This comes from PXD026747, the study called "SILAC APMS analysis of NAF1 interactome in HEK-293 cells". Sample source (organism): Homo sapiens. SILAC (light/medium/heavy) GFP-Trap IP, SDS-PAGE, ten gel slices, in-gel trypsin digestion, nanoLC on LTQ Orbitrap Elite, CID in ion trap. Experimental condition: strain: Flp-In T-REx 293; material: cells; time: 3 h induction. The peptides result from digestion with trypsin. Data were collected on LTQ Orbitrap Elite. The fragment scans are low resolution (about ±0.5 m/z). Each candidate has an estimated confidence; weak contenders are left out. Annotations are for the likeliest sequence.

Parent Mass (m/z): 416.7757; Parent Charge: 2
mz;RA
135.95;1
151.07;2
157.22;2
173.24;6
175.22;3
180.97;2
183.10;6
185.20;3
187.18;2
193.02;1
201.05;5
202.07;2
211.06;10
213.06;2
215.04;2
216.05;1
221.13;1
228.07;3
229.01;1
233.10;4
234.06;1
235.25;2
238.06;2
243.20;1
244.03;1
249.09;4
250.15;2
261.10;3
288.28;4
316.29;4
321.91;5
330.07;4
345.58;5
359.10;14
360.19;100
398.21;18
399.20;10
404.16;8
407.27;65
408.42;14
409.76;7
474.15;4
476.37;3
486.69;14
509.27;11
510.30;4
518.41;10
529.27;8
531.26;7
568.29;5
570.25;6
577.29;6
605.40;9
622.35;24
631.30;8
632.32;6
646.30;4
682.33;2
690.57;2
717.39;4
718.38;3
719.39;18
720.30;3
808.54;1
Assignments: 151.07: y1+, 183.10: b2-H2O+, 201.05: b2+, 288.28: b3+, 359.10: b4+, 360.19: y7++, 474.15: y4+, 682.33: b7+, 719.39: y7+, 720.30: y7+ M+1
Possible peptides:
- ISSALPLK[+4.0251] - probable
Modified residues: a SILAC label on K8
Monoisotopic mass: 831.5368 Da
Precursor error: +0.1 ppm
Measured neutral mass: 831.537 Da